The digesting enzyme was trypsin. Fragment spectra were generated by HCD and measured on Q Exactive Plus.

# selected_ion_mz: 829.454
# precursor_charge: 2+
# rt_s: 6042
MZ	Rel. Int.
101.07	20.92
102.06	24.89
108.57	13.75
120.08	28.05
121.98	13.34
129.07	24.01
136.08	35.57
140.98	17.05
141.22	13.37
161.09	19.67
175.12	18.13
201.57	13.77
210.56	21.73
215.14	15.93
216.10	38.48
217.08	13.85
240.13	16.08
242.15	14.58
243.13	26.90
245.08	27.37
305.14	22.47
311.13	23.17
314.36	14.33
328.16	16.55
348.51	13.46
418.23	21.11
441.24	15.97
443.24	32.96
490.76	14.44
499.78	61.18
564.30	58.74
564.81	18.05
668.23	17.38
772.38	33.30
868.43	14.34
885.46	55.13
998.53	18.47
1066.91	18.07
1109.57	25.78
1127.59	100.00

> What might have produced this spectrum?
QAQITTELIEIISGAA, 99%

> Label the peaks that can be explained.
{"101.07": "a1", "102.06": "imm. E", "161.09": "y2", "216.10": "int. SGA", "305.14": "y4", "311.13": "b3-NH3", "328.16": "b3", "418.23": "y5", "441.24": "b4", "772.38": "b7", "868.43": "b8-NH3", "885.46": "b8", "998.53": "b9", "1109.57": "b10-H2O", "1127.59": "b10"}

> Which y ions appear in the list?
y2, y4 and y5.

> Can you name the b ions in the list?
b3, b4, b7, b8, b9 and b10.

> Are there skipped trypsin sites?
None.

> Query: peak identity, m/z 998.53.
m/z 998.53, ion b9, the first 9 residues (QAQITTELI), charge 1+.